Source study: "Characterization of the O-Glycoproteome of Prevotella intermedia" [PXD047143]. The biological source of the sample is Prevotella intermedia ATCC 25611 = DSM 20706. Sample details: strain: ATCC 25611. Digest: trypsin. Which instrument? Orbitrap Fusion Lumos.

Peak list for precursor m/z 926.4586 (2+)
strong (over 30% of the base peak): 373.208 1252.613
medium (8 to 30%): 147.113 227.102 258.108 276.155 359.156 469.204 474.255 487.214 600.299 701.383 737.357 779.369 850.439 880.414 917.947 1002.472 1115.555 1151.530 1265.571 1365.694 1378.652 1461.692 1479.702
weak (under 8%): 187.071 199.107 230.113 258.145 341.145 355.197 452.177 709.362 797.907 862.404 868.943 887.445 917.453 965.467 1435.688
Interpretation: N[+0.9840]AATQIHLDADNLTPEK [near certain]
Modified residues: deamidation on N1 | Theoretical neutral mass: 1850.9010 Da | Backbone bonds with an ion: 15 of 16 | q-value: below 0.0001 | Measured neutral mass: 1850.903 Da | Residues the ladder does not order: A10-D11
Annotated peaks:
  147.113 y1
  187.071 b2
  199.107 int. TP
  227.102 int. PE
  230.113 a3
  258.108 b3
  258.145 y2-H2O
  276.155 y2
  341.145 b4-H2O
  355.197 y3-H2O
  359.156 b4
  373.208 y3
  469.204 b5-H2O
  474.255 y4
  487.214 b5
  600.299 b6
  701.383 y6
  709.362 a7
  737.357 b7
  797.907 y14++
  850.439 b8
  868.943 y16++
  887.445 y8
  917.453 parent-H2O++
  917.947 parent-NH3++
  965.467 b9
  1002.472 y9
  1115.555 y10
  1151.530 b11
  1252.613 y11
  1265.571 b12
  1365.694 y12
  1378.652 b13
  1461.692 b14-H2O
  1479.702 b14